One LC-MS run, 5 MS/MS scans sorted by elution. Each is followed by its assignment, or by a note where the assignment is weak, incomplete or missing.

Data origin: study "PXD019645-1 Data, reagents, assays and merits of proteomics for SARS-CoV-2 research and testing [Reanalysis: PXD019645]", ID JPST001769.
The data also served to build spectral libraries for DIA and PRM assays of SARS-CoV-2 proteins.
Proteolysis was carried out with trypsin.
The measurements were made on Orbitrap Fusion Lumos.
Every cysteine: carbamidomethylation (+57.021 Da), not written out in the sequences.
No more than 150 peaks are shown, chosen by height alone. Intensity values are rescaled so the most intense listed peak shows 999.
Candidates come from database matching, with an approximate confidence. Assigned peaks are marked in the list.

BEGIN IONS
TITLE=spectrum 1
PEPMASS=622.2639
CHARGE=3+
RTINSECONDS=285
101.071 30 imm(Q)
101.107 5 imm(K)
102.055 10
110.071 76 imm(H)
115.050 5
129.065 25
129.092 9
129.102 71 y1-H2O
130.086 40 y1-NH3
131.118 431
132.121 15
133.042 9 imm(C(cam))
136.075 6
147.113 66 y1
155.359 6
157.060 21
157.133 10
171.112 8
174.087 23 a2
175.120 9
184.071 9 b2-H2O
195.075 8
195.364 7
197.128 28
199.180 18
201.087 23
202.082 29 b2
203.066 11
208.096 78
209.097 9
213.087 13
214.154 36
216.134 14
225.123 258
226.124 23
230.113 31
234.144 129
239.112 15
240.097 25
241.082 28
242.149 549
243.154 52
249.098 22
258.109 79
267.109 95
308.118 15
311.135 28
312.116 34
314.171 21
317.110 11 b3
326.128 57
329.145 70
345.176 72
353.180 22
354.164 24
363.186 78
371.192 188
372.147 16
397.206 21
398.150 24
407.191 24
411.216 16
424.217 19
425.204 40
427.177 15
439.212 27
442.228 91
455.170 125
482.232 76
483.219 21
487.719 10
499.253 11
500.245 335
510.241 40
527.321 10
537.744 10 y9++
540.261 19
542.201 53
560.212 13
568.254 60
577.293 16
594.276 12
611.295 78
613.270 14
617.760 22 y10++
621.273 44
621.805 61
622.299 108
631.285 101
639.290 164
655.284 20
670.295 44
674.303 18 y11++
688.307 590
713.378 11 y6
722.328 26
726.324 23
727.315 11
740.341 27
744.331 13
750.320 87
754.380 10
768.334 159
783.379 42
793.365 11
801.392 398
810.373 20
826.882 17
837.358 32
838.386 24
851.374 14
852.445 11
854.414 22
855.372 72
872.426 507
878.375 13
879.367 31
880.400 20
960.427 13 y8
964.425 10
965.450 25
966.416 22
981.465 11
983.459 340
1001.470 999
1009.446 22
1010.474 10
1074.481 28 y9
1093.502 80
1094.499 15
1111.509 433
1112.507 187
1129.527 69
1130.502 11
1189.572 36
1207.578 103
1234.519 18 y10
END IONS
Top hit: NSDSNLCNSCGHQMLK (80%)

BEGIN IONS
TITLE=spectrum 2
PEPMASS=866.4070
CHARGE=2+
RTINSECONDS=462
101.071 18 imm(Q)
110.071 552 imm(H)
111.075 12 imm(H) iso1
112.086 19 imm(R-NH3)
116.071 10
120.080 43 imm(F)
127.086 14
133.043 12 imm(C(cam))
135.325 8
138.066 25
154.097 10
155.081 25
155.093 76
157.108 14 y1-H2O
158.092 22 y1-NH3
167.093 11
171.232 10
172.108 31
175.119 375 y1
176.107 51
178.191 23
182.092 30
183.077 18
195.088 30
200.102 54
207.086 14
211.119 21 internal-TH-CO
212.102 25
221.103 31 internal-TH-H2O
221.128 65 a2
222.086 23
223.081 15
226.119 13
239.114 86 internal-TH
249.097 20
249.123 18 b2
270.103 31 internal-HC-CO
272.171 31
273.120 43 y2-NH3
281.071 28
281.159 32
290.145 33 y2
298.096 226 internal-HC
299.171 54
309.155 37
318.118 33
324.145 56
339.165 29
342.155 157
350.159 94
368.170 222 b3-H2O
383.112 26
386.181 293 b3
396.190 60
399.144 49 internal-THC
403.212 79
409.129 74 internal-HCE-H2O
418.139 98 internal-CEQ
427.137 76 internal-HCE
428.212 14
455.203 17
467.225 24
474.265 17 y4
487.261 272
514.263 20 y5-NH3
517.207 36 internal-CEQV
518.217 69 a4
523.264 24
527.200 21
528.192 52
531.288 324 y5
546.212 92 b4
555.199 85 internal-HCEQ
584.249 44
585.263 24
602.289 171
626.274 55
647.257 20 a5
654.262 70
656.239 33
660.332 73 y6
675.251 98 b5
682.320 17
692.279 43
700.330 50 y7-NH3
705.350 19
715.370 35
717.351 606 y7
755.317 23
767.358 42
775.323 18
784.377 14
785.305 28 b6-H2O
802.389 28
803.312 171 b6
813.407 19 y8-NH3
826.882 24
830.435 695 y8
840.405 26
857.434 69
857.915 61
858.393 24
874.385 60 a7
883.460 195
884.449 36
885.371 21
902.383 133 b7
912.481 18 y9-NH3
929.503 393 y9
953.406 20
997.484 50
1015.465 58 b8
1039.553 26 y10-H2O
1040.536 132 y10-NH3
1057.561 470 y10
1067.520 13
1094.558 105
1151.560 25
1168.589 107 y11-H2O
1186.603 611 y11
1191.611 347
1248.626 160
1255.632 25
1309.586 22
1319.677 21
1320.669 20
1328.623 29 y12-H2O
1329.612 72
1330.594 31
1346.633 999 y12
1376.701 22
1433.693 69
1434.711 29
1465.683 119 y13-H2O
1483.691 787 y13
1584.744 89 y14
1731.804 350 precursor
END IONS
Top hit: FTHCEQVLGEGALDR (99%)

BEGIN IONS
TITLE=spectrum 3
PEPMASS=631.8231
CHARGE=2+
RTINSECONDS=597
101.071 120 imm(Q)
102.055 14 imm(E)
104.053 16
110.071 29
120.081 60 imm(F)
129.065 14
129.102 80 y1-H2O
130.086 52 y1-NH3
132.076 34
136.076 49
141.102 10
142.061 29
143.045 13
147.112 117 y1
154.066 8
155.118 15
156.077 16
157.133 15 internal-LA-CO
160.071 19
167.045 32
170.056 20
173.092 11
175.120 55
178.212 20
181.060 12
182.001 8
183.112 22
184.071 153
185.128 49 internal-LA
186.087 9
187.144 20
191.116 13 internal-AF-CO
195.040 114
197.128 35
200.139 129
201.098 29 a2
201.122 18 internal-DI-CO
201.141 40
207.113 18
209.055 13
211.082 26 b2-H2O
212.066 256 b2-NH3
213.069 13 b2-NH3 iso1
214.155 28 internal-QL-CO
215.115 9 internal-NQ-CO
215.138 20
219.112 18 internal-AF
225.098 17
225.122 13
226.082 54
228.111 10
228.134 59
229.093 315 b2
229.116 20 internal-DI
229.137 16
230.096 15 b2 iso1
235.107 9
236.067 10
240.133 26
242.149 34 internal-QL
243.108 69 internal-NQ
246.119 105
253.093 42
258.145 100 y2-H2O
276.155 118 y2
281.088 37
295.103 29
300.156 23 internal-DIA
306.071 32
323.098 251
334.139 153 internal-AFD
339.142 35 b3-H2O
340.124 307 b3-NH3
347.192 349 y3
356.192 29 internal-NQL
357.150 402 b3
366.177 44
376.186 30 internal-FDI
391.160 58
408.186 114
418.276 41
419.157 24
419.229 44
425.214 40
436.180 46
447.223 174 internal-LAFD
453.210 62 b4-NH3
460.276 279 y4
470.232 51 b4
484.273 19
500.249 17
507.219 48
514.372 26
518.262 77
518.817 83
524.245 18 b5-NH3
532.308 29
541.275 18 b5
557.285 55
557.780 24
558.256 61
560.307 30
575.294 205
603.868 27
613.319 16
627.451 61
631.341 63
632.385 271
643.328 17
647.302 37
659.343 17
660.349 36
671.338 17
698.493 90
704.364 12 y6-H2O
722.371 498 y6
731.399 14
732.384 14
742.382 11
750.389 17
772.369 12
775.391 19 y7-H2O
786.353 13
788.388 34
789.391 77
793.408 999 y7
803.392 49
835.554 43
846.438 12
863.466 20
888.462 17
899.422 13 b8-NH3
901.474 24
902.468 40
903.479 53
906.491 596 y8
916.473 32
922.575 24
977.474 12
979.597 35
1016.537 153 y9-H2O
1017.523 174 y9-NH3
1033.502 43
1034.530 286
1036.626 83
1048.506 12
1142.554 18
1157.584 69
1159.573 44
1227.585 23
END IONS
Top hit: NNQLAFDIAEK (99%)

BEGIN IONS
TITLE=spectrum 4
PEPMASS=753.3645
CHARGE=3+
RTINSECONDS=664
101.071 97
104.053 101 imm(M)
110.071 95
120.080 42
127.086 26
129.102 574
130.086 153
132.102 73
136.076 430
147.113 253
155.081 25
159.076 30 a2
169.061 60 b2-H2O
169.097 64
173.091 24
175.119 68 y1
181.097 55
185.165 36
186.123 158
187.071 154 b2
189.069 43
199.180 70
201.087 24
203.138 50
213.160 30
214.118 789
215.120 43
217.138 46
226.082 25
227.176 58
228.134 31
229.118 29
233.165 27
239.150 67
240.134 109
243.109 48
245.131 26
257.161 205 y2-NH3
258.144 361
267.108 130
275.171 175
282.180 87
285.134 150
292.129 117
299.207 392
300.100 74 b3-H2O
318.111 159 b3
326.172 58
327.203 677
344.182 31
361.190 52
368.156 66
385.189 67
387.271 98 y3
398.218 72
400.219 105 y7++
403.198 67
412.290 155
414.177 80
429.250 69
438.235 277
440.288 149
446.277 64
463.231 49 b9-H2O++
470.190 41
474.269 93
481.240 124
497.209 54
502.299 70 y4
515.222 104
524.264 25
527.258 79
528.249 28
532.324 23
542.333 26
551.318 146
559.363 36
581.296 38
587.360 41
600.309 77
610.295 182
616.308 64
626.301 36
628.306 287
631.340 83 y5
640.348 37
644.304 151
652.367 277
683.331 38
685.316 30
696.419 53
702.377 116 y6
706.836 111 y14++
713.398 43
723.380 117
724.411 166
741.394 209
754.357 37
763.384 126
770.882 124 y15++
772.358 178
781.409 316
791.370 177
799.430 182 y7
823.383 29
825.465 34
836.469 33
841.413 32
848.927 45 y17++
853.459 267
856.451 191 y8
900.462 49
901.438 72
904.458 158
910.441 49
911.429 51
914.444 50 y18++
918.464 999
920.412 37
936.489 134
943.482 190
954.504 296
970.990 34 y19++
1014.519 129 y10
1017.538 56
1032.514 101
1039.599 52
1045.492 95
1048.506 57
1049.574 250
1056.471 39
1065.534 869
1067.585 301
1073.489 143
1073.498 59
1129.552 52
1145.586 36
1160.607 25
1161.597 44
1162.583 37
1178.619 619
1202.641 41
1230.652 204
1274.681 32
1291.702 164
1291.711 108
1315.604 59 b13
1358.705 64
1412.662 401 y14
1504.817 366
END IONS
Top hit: EGMLMGVKPGEDASGPAEDLVR (99%)

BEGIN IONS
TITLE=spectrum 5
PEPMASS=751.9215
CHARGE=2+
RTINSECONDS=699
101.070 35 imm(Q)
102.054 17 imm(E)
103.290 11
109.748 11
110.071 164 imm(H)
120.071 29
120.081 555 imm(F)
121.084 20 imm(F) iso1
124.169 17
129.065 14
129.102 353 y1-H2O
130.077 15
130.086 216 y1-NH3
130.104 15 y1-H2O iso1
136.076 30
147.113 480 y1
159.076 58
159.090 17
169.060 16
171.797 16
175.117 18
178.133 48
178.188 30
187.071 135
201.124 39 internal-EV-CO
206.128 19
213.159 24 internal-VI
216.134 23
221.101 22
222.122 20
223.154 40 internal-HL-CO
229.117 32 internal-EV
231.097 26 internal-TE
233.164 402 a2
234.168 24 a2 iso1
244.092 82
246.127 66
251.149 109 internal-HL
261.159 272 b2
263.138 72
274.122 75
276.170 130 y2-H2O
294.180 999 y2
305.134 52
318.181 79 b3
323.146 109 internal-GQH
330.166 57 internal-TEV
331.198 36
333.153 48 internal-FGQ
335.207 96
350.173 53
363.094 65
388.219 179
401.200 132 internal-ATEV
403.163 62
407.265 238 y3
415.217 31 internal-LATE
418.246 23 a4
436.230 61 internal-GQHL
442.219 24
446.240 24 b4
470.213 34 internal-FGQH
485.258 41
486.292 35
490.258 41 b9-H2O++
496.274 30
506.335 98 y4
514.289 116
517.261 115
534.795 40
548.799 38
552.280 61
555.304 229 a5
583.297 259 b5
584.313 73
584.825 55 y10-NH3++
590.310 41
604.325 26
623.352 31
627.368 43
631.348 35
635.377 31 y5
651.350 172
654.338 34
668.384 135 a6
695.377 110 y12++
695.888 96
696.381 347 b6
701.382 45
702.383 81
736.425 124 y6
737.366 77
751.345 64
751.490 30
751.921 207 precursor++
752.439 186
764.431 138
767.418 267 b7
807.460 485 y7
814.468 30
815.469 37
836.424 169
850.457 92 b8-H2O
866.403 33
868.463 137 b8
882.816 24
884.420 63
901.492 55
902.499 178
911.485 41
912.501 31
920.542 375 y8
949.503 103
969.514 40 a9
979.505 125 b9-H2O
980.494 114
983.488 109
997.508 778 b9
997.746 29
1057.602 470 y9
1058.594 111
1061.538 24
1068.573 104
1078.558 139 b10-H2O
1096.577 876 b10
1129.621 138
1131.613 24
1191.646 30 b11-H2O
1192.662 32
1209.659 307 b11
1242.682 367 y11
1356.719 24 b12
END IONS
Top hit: LFGQHLATEVIFK (99%)